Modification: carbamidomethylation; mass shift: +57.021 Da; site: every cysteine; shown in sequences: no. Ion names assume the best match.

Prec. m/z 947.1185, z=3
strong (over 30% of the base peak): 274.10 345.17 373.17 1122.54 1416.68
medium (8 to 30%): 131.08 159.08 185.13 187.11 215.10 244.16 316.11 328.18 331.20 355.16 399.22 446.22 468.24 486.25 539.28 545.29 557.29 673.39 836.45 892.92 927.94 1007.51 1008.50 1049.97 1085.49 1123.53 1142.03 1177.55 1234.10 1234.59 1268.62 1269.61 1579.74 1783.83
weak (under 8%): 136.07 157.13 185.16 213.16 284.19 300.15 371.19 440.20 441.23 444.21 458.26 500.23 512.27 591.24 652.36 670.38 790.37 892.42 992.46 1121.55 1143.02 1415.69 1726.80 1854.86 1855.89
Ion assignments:
* 244.16 = y2
* 331.20 = y3
* 446.22 = y4
* 545.29 = y5
* 673.39 = y6
* 836.45 = y7
* 1007.51 = y9
* 1122.54 = y10
* 1269.61 = y11
* 1416.68 = y12
* 1579.74 = y13
* 790.37 = y13 2+
* 1726.80 = y14
* 1783.83 = y15
* 892.42 = y15 2+
* 1854.86 = y16
* 927.94 = y16 2+
* 992.46 = y17 2+
* 1049.97 = y18 2+
* 1085.49 = y19 2+
* 1142.03 = y20 2+
* 1177.55 = y21 2+
* 1234.10 = y22 2+
* 159.08 = b2
* 274.10 = b3
* 373.17 = b4
* 486.25 = b5
* 557.29 = b6
* 670.38 = b7
* 215.10 = y4-NH3 2+
* 355.16 = b4-H2O
* 468.24 = b5-H2O
* 539.28 = b6-H2O
* 652.36 = b7-H2O
* 131.08 = a2
* 345.17 = a4
* 458.26 = a5
* 157.13 = internal LA-CO
* 185.13 = internal LA
* 185.16 = internal VL-CO
* 213.16 = internal VL
* 284.19 = internal VLA
* 300.15 = internal LAD
* 316.11 = internal ADE
* 328.18 = internal DVL
* 399.22 = internal ADVL
* 136.07 = imm Y
* 892.92 = y15 2+ isotope
Hits:
  SADVLALADEAGFYFFN(deam)GNYKVDSPK, 85%
  SADVLALADEAGFYFFNGN(deam)YKVDSPK, 15%
Modifications: deamidation on N17
Chemical formula: C131H187N29O42
Precursor error: -1.8 ppm
Intensity explained: 83%
Taxon: Mus musculus
Neutral mass: 2838.334 Da
Order not shown by the fragments: S1-A2, G18-N19, P25-K26

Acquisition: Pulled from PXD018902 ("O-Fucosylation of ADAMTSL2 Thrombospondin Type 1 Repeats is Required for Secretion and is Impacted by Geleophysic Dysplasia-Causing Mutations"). Sample source (organism): Mus musculus. Experimental condition: strain: HEK293T (expression host); material: purified recombinant ADAMTSL2-Myc-6xHis protein. Protein digestion was performed with trypsin. How were the spectra acquired? On Q Exactive, using HCD.